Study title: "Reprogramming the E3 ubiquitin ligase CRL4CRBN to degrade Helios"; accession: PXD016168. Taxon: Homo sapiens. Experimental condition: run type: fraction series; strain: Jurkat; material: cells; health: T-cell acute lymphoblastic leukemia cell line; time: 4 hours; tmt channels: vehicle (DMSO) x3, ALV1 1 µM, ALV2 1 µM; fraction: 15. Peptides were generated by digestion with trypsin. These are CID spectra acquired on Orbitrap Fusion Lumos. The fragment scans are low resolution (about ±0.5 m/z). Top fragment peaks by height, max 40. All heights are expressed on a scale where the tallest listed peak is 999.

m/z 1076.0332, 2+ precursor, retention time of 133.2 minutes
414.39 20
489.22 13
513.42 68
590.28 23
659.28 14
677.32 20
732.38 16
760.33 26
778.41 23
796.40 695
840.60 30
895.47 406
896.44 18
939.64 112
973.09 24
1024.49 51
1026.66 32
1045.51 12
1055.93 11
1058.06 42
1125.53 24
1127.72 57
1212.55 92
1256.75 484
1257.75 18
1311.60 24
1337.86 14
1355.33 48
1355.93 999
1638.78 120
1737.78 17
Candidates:
1. [TMT6plex]-LAVPTEVSTEVPEM[Oxidation]DTST | 0.90
Modifications: a TMT 6/10/11-plex tag on the N-terminus and oxidation on M14; Formula: C88[13C]4H152N19[15N]O36S; Calculated mass: 2150.0503 Da; Matched intensity: 92%; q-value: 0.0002; Protein match: Zinc finger protein 593 (ZNF593, O00488); Location: 117-134; Organism: Homo sapiens; Order not fixed by the main ion series: L1-A2, P4-E6, P12-T18
Marked peaks:
414.39 20 b2
489.22 13 none
513.42 68 b3
590.28 23 none
659.28 14 none
677.32 20 none
732.38 16 none
760.33 26 none
778.41 23 y7-18
796.40 695 y7
840.60 30 b6
895.47 406 y8
896.44 18 y8 iso1
939.64 112 b7
973.09 24 none
1024.49 51 y9
1026.66 32 b8
1045.51 12 none
1055.93 11 none
1058.06 42 none
1125.53 24 y10
1127.72 57 b9
1212.55 92 y11
1256.75 484 b10
1257.75 18 b10 iso1
1311.60 24 y12
1337.86 14 b11-18
1355.33 48 none
1355.93 999 b11
1638.78 120 y15
1737.78 17 none